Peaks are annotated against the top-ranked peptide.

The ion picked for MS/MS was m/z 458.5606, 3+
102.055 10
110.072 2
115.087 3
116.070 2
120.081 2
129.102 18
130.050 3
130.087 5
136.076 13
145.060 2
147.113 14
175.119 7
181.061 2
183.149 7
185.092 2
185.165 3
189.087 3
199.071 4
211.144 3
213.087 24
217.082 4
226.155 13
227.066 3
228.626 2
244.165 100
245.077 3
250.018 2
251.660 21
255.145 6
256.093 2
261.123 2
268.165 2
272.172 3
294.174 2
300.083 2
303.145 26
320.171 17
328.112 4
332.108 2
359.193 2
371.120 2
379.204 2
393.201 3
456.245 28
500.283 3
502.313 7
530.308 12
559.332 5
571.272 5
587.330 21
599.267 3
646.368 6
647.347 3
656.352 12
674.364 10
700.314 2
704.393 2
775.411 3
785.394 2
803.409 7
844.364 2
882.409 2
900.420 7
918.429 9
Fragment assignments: [(102.06, "Imm-E"), (129.10, "y_1-H2O"), (130.09, "y_1-NH3"), (136.08, "Imm-Y"), (145.06, "internal GS"), (147.11, "y_1"), (183.15, "internal PL-CO"), (185.09, "internal DP-CO"), (189.09, "internal SE-CO"), (199.07, "internal SE-H2O"), (211.14, "internal PL"), (213.09, "internal DP"), (217.08, "internal SE"), (226.16, "y_2-H2O"), (227.07, "internal ED-H2O"), (228.63, "y_4^2"), (244.17, "y_2"), (245.08, "internal ED"), (268.17, "internal PLG"), (303.15, "b_2-NH3"), (320.17, "b_2"), (328.11, "internal DPD"), (332.11, "internal SED"), (359.19, "y_3"), (393.20, "b_7-H2O^2"), (456.25, "y_4"), (502.31, "a_4"), (530.31, "b_4"), (559.33, "a_5"), (571.27, "y_5"), (587.33, "b_5"), (599.27, "internal PLGSED"), (646.37, "a_6"), (656.35, "b_6-H2O"), (674.36, "b_6"), (700.31, "y_6"), (775.41, "a_7"), (785.39, "b_7-H2O"), (803.41, "b_7"), (844.36, "y_8"), (900.42, "b_8-H2O"), (918.43, "b_8")]
Peptide: YRPLGSEDPDPK
Estimated confidence: very high, 99%
Modifications: none; Formula: C60H92N16O21; Precursor error: -1.7 ppm; Share of listed intensity explained: 85%; Measured neutral mass: 1372.660 Da; Stretches of unproven order: Y1-R2, P3-L4

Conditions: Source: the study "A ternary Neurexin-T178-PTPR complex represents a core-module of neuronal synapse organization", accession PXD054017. The study's record names Mus musculus and Rattus norvegicus. Protease used: trypsin.